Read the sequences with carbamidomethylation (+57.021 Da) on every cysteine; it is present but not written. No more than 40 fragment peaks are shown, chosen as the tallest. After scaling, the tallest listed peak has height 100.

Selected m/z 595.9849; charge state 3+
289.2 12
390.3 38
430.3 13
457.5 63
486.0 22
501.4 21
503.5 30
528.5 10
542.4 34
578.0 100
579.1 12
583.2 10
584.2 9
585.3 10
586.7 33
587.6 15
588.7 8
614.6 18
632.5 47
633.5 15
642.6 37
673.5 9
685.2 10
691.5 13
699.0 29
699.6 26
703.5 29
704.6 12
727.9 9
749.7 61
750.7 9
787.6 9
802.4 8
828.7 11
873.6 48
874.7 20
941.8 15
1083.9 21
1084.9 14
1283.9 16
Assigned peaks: 289.2 y2 +NR | 390.3 y3 +T | 503.5 y4 +I | 632.5 y5 +E | 703.5 y6 +A | 457.5 y8^2+ +PI | 787.6 y13^2+ | 673.5 b5 | 802.4 b6 +E | 873.6 b7 +A | 486.0 b8^2+ +P | 1083.9 b9 +I | 542.4 b9^2+ | 578.0 b10^2+ +A | 1283.9 b11 +E | 642.6 b11^2+ | 699.0 b12^2+ +I | 749.7 b13^2+ +T | 633.5 y5 isotope | 704.6 y6 isotope | 874.7 b7 isotope | 1084.9 b9 isotope
Best candidate: VLLW[Dioxidation]EEAPIAEITNR
Certainty: highly likely
Calculated monoisotopic mass: 1784.9309 Da
Precursor mass error: +1.1 ppm
Explained intensity: 73%
Cleavages seen: 10 of 14
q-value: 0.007
Measured neutral mass: 1784.933 Da

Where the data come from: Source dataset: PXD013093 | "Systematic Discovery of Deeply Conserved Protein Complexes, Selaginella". Sample origin: Selaginella moellendorffii. Sample details: run type: fraction series; material: green tissue; extract: native protein extract, size exclusion chromatography; fraction: SEC fraction 30. The protease used was trypsin. Analysis was carried out on Orbitrap Fusion Lumos. Fragment tolerance: 0.5 m/z.